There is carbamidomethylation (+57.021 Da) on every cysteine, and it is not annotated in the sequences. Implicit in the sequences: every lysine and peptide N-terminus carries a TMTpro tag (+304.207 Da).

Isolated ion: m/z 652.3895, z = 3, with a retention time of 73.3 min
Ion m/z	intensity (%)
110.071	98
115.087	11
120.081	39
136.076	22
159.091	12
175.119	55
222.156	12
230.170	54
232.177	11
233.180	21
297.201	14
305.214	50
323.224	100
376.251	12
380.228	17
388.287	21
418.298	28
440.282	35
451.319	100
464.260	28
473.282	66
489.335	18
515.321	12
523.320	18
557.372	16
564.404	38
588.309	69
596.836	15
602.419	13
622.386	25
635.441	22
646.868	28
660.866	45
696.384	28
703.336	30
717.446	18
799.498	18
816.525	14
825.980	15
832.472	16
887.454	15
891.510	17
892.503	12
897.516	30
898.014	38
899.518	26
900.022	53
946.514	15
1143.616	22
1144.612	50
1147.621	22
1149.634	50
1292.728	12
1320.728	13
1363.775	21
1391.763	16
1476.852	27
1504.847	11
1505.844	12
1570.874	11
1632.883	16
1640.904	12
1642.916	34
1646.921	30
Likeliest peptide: LRLEVNM[+31.9898]QALK
Confidence: highly likely
Calculated mass: 1954.1531 Da | Share of listed intensity explained: 27% | Bonds covered: 7 of 10 | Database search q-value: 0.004 | Taxon: Homo sapiens | Neutral mass: 1954.147 Da | Residues whose order the peaks leave open: R2-E4, V5-N6
Ion assignments: [(451.319, "y1"), (564.404, "y2"), (635.441, "y3"), (418.298, "b1"), (816.525, "b4"), (515.321, "b6++"), (596.836, "b7++"), (1320.728, "b8"), (660.866, "b8++"), (1391.763, "b9"), (696.384, "b9++"), (1504.847, "b10"), (557.372, "b2-NH3"), (799.498, "b4-NH3"), (1292.728, "a8"), (1363.775, "a9"), (1476.852, "a10"), (305.214, "whole tag"), (1505.844, "b10 iso1")]

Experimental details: Source species: Homo sapiens. The protease here was trypsin. Fragmentation was carried out by HCD, with Orbitrap Exploris 480 as the instrument.